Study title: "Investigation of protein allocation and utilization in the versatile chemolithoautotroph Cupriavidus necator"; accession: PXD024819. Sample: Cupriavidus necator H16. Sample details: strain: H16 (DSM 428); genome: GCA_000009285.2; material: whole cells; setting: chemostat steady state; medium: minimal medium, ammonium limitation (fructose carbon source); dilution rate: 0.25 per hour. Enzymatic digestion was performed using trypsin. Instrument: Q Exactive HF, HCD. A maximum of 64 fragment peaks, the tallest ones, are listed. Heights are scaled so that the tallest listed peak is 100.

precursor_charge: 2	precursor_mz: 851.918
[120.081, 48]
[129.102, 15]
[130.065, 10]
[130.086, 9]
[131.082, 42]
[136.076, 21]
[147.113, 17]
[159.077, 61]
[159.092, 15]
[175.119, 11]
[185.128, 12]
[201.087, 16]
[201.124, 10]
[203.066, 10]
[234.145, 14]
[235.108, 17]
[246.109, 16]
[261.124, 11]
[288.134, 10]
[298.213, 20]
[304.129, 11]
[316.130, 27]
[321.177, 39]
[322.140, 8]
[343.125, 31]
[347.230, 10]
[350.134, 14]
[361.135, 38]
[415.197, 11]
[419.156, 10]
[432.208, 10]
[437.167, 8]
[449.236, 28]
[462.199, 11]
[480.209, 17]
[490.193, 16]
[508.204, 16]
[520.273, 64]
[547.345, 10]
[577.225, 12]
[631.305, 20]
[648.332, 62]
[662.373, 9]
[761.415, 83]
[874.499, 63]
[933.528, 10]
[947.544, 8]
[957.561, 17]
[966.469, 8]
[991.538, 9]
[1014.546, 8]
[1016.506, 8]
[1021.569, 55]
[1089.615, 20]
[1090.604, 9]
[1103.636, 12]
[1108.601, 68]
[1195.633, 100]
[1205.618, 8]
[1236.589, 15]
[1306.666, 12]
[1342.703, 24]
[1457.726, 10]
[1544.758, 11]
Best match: SASDFSSFLLQAQSSK
Assignment confidence: 0.99
Modifications: none | Formula: C74H115N19O27 | Matched intensity: 76% | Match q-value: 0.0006 | From protein: ABC transporter substrate-binding protein (H16_A3660, Q0K5K4) | Protein positions: 206-221 | Residues whose order the peaks leave open: S1-A2
Ion assignments: 120.081 (Imm-F), 129.102 (y1-H2O), 130.086 (y1-NH3), 131.082 (a2), 147.113 (y1), 159.077 (b2), 203.066 (internal SD), 234.145 (y2), 235.108 (internal FS), 246.109 (b3), 304.129 (internal FSS-H2O), 321.177 (y3), 322.140 (internal FSS), 343.125 (b4-H2O), 350.134 (internal SDF), 361.135 (b4), 415.197 (internal QAQS), 432.208 (y4-NH3), 437.167 (internal SDFS), 449.236 (y4), 480.209 (a5), 490.193 (b5-H2O), 508.204 (b5), 520.273 (y5), 577.225 (b6-H2O), 631.305 (y6-NH3), 648.332 (y6), 761.415 (y7), 874.499 (y8), 1021.569 (y9), 1108.601 (y10), 1195.633 (y11), 1236.589 (b12-H2O), 1342.703 (y12), 1457.726 (y13), 1544.758 (y14)